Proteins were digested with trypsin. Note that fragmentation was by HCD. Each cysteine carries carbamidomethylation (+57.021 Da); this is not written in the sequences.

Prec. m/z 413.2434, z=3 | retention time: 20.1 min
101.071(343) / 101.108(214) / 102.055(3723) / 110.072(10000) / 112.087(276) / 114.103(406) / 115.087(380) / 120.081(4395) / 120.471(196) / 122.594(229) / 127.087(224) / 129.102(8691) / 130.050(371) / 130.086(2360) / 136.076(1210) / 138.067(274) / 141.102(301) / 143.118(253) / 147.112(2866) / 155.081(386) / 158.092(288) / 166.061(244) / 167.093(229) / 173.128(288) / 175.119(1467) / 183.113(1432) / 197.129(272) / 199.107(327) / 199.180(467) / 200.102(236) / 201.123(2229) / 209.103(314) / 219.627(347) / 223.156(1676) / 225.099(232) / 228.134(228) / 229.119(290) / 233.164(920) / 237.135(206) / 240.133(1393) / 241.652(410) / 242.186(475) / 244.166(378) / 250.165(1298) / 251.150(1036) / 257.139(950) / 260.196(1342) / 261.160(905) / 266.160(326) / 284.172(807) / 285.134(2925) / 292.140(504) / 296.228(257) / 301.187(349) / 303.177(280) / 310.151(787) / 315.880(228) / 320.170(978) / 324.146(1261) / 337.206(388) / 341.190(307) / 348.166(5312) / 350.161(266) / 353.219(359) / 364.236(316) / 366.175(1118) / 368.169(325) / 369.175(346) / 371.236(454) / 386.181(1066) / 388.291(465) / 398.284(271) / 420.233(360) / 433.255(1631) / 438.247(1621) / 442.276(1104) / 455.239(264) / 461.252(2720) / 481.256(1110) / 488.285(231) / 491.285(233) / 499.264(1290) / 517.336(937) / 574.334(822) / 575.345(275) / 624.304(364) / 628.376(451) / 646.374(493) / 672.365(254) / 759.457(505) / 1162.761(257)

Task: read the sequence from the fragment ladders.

The precursor has m/z 413.2434 and charge 3+, which gives a neutral mass of 1236.708 Da.

y ions read from the C-terminal end; the starting point is water plus a proton (19.018):
y1 147.112: +128.094 = K
y2 260.196: +113.084 = L/I
y3 388.291: +128.095 = K
y4 517.336: +129.045 = E
y5 646.374: +129.038 = E
y6 759.457: +113.083 = L/I
Last y -> MH+ (whole peptide): 478.26 = residues left unassigned

b ions: N-terminus first, starting mass one proton (1.007):
b2 229.119: +228.112 = a gap that may be D + L/I, or E + V, or M + P (this step gives no order)
b3 366.175: +137.056 = H

Joining the ladders at b 366.175 and y 759.457: 113.09 = L/I

What the steps support is [228.112 Da]HLLEEKLK; they leave the rest open. L = Leu or Ile.

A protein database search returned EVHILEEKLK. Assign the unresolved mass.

228.112: EV, 228.111 by calculation
Its calculated mass is 1236.708 Da, and the precursor gives 1236.708.

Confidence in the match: near certain
Annotation:
110.072 imm. H
129.102 y1-H2O
348.166 b3-H2O
102.055 a1
147.112 y1
461.252 b4-H2O
130.086 y1-NH3
201.123 a2
223.156 HI-CO internal
240.133 b4^2
260.196 y2
250.165 y4-H2O^2
366.175 b3
481.256 b8-NH3^2
251.150 HI internal
517.336 y4
574.334 b5-H2O
759.457 y6
646.374 y5
242.186 y2-H2O
388.291 y3
337.206 y8^3
364.236 HIL internal
229.119 b2
101.108 imm. K
237.135 VH internal